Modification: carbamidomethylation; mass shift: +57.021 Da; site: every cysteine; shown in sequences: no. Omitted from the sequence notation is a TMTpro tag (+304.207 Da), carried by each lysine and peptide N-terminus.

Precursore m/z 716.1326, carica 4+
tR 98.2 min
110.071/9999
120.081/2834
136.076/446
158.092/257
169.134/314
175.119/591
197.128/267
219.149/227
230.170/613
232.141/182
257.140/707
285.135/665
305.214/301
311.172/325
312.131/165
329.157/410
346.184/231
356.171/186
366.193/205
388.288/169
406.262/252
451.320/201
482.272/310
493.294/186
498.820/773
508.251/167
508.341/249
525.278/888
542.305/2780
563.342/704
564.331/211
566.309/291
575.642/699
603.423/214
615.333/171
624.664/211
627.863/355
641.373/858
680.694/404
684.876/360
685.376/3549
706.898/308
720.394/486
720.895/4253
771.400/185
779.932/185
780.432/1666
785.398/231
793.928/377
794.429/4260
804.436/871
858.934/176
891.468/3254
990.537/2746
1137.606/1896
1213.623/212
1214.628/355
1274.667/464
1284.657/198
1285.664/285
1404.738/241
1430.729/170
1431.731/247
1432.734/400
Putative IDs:
1) TSAKEEDAFHFVSYVPVNGR | 0.99
Theoretical neutral mass: 2860.5005 Da
Source protein: Ubiquitin carboxyl-terminal hydrolase isozyme L5 (UCHL5, Q9Y5K5)
Species: Homo sapiens
Measured neutral mass: 2860.501 Da
Explained peaks:
m/z 175.12: y1
m/z 232.14: y2
m/z 346.18: y3
m/z 542.31: y5
m/z 641.37: y6
m/z 804.44: y7
m/z 891.47: y8
m/z 990.54: y9
m/z 1137.61: y10
m/z 1274.67: y11
m/z 406.26: b1
m/z 493.29: b2
m/z 564.33: b3
m/z 498.82: b4(2+)
m/z 563.34: b5(2+)
m/z 627.86: b6(2+)
m/z 685.38: b7(2+)
m/z 720.90: b8(2+)
m/z 794.43: b9(2+)
m/z 575.64: b10(3+)
m/z 624.66: b11(3+)
m/z 158.09: y1-NH3
m/z 329.16: y3-NH3
m/z 525.28: y5-NH3
m/z 169.13: int. VP-CO
m/z 197.13: int. VP
m/z 257.14: int. FH-CO
m/z 285.14: int. FH
m/z 311.17: int. PVN
m/z 356.17: int. AFH
m/z 110.07: imm. H
m/z 120.08: imm. F
m/z 136.08: imm. Y
m/z 305.21: intact tag

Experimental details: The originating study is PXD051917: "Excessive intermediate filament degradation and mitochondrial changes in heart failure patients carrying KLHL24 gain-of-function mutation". Biological source: Homo sapiens. Protease for the digest: trypsin. Precursors were fragmented using HCD; instrument: Orbitrap Exploris 480.